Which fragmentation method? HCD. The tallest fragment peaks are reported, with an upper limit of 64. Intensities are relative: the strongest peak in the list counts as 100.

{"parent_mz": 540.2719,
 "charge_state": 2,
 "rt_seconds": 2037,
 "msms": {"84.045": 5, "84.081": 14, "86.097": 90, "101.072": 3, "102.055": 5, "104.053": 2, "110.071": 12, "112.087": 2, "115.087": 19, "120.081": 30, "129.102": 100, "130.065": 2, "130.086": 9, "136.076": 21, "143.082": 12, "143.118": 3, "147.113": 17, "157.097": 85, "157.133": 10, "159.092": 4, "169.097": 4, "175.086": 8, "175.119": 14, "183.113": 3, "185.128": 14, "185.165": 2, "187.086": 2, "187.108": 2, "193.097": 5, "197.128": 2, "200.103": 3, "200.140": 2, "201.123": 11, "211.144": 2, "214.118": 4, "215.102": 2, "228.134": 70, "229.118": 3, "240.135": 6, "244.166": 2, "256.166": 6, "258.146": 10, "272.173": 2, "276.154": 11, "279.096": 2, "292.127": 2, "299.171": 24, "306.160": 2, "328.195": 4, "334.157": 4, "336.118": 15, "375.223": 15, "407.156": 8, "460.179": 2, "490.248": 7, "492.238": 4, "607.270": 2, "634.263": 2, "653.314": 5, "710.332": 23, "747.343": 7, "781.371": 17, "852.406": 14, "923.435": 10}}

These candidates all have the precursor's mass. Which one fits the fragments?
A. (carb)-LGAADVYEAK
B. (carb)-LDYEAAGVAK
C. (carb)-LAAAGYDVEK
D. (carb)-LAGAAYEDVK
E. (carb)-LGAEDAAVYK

The answer is C, (carb)-LAAAGYDVEK. Matched b and y fragment ions: 4 for A, 3 for B, 12 for C, 7 for D and 4 for E.

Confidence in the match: confident
Matched peaks:
| m/z | ion |
|---|---|
| 84.045 | imm. E-H2O |
| 84.081 | imm. K-NH3 |
| 86.097 | imm. L/I |
| 102.055 | imm. E |
| 115.087 | internal AA-CO |
| 129.102 | a1 |
| 130.086 | y1-NH3 |
| 136.076 | imm. Y |
| 143.082 | internal AA |
| 147.113 | y1 |
| 157.097 | b1 |
| 187.108 | internal DV-CO |
| 200.103 | internal AAG |
| 200.140 | a2 |
| 201.123 | internal VE-CO |
| 214.118 | internal AAA |
| 215.102 | internal DV |
| 228.134 | b2 |
| 229.118 | internal VE |
| 258.146 | y2-H2O |
| 276.154 | y2 |
| 279.096 | internal YD |
| 292.127 | internal AGY |
| 299.171 | b3 |
| 336.118 | internal GYD |
| 375.223 | y3 |
| 407.156 | internal AGYD |
| 490.248 | y4 |
| 653.314 | y5 |
| 710.332 | y6 |
| 781.371 | y7 |
| 852.406 | y8 |
| 923.435 | y9 |